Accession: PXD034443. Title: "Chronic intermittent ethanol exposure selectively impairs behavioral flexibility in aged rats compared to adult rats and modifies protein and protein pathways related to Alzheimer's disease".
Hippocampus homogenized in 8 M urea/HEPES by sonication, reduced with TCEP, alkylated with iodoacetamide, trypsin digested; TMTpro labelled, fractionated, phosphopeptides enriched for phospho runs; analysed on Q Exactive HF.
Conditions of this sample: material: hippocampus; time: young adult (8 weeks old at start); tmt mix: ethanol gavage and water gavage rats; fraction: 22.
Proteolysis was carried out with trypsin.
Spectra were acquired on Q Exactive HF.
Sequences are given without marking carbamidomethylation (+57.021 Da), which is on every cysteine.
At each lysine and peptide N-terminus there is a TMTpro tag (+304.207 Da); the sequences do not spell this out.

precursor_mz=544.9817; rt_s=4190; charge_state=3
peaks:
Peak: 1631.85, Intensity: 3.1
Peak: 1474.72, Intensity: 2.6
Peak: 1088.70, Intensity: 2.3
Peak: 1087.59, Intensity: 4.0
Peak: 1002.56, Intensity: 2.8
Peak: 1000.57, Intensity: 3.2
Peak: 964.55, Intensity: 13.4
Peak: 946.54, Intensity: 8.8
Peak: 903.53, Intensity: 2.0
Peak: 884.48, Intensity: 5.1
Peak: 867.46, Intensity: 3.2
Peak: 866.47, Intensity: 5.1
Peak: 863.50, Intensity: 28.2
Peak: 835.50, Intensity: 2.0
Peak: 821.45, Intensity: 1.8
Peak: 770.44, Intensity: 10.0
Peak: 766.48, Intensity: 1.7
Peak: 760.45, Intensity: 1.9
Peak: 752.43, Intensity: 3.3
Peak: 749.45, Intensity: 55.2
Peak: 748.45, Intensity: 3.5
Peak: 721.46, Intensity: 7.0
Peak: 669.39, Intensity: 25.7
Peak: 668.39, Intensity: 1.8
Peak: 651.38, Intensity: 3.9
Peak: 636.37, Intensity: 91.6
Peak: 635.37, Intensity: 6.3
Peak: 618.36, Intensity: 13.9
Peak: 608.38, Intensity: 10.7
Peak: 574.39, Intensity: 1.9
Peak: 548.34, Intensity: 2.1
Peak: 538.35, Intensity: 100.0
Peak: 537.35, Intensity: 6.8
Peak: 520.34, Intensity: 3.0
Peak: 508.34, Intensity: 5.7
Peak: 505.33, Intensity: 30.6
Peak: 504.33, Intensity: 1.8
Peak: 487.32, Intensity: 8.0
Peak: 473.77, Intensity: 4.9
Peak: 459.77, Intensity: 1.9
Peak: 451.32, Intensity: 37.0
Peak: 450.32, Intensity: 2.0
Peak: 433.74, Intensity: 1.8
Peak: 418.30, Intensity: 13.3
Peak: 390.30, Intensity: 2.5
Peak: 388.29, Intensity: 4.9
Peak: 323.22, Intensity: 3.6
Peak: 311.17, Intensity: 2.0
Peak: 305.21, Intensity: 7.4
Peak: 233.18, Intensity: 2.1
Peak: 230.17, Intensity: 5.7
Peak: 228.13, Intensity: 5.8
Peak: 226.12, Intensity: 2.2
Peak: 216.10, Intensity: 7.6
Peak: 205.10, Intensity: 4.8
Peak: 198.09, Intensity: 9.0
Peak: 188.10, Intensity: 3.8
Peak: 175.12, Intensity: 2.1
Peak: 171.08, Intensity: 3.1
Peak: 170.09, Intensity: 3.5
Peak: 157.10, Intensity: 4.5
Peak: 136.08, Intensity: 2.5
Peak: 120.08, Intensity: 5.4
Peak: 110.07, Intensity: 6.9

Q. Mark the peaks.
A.
| m/z | ion |
|---|---|
| 451.32 | y1 |
| 538.35 | y2 |
| 669.39 | y3 |
| 770.44 | y4 |
| 884.48 | y5 |
| 418.30 | b1 |
| 505.33 | b2 |
| 636.37 | b3 |
| 749.45 | b4 |
| 863.50 | b5 |
| 964.55 | b6 |
| 520.34 | y2-18 |
| 651.38 | y3-18 |
| 752.43 | y4-18 |
| 866.47 | y5-18 |
| 867.46 | y5-17 |
| 433.74 | y5-18^2+ |
| 487.32 | b2-18 |
| 618.36 | b3-18 |
| 946.54 | b6-18 |
| 390.30 | a1 |
| 608.38 | a3 |
| 721.46 | a4 |
| 835.50 | a5 |
| 188.10 | int NT-28 |
| 198.09 | int NT-18 |
| 216.10 | int NT |
| 228.13 | int IN |
| 305.21 | intact tag |

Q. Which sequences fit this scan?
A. LSMINTMSK
Est. probability: 99%
Close rivals: none in contention